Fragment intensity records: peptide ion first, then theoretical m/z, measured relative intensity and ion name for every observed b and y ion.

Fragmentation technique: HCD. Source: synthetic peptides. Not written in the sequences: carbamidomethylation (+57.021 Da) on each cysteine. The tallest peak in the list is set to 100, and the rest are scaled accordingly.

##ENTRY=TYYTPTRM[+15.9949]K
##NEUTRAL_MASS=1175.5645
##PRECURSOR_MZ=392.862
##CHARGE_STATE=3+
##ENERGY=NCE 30
peak_mz | rel_int | annotation
--- | --- | ---
147.113 | 7 | y1
265.118 | 35 | b2
324.679 | 80 | y5^2
375.202 | 24 | y6^2
428.182 | 1 | b3
450.249 | 2 | y3
456.734 | 9 | y7^2
538.266 | 3 | y8^2
551.297 | 9 | y4
648.350 | 100 | y5
749.397 | 18 | y6
912.461 | 2 | y7

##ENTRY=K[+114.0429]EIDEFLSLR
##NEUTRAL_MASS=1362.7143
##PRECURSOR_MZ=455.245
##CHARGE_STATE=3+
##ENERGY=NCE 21
peak_mz | rel_int | annotation
--- | --- | ---
175.119 | 4 | y1
188.121 | 1 | y3^2
244.663 | 17 | y4^2
288.203 | 8 | y2
300.653 | 1 | b4^2
318.197 | 11 | y5^2
365.174 | 4 | b5^2
372.188 | 7 | b2
375.235 | 100 | y3
438.709 | 4 | b6^2
485.272 | 5 | b3
488.319 | 76 | y4
495.251 | 2 | b7^2
538.767 | 2 | b8^2
600.299 | 11 | b4
635.388 | 19 | y5
729.341 | 70 | b5
764.430 | 3 | y6
876.410 | 65 | b6
879.457 | 3 | y7
989.494 | 1 | b7

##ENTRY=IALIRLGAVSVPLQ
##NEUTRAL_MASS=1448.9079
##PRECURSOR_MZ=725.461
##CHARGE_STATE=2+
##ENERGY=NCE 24
peak_mz | rel_int | annotation
--- | --- | ---
147.076 | 13 | y1
260.160 | 2 | y2
298.213 | 1 | b3
357.213 | 100 | y3
456.282 | 4 | y4
497.824 | 1 | b10^2
543.314 | 3 | y5
547.358 | 1 | b11^2
567.398 | 2 | b5
595.885 | 3 | b12^2
642.382 | 1 | y6
680.482 | 1 | b6
737.503 | 1 | b7
808.540 | 2 | b8
907.609 | 10 | b9
994.641 | 4 | b10
1039.626 | 1 | y10
1093.709 | 81 | b11
1303.846 | 6 | b13

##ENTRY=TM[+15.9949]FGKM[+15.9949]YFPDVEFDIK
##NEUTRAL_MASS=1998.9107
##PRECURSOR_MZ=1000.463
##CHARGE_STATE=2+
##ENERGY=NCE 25
peak_mz | rel_int | annotation
--- | --- | ---
147.113 | 14 | y1
249.090 | 15 | b2
260.197 | 77 | y2
375.224 | 12 | y3
453.180 | 12 | b4
522.292 | 23 | y4
581.275 | 12 | b5
750.403 | 43 | y6
865.430 | 13 | y7
870.868 | 38 | b14^2
876.421 | 54 | y14^2
891.374 | 26 | b7
962.483 | 100 | y8
1038.442 | 78 | b8
1109.551 | 13 | y9
1250.522 | 29 | b10
1272.615 | 14 | y10
1419.650 | 29 | y11

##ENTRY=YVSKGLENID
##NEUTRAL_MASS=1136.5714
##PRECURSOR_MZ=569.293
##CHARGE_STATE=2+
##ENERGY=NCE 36
peak_mz | rel_int | annotation
--- | --- | ---
134.045 | 24 | y1
247.129 | 37 | y2
263.139 | 58 | b2
350.171 | 14 | b3
361.172 | 2 | y3
389.211 | 3 | b7^2
438.227 | 8 | y8^2
478.266 | 9 | b4
490.214 | 2 | y4
535.287 | 17 | b5
648.372 | 28 | b6
660.320 | 4 | y6
777.414 | 53 | b7
788.415 | 7 | y7
875.447 | 52 | y8
891.457 | 100 | b8
974.515 | 5 | y9

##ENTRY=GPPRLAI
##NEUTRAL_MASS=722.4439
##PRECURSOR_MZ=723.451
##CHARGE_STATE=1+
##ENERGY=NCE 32
peak_mz | rel_int | annotation
--- | --- | ---
155.081 | 58 | b2
252.134 | 16 | b3
408.235 | 100 | b4
472.324 | 14 | y4
521.319 | 21 | b5
569.377 | 28 | y5
592.357 | 40 | b6
666.430 | 12 | y6